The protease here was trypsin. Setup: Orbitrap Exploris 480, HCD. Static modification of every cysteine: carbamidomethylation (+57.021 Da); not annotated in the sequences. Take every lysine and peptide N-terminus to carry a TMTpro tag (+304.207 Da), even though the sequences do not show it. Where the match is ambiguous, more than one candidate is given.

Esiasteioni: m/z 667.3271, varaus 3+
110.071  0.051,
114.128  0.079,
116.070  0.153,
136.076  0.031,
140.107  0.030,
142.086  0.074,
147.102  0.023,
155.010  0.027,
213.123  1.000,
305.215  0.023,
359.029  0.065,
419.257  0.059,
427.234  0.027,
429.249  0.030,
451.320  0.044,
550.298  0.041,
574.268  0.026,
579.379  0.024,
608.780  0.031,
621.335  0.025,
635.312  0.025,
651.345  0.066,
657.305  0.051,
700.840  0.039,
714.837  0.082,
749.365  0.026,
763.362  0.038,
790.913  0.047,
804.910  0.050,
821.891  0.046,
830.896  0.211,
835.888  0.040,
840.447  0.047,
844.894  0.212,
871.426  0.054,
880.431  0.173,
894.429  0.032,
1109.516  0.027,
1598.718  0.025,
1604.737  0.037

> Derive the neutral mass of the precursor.
A neutral mass of 1998.959 Da follows from (m/z − 1.00728) × 3.

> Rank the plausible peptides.
1. NMTPY[Phospho]RSPPPYVPP (98%)

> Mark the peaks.
  213.123 y2
  844.894 b11^2
  116.070 y1
  714.837 b9^2
  651.345 b3
  419.257 b1
  657.305 b8-18^2
  550.298 b2
  835.888 b11-18^2
  763.362 b10^2
  894.429 b12^2
  136.076 imm Y
  608.780 b7-18^2
  574.268 b6^2
  305.215 tag ion

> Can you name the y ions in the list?
y1 and y2.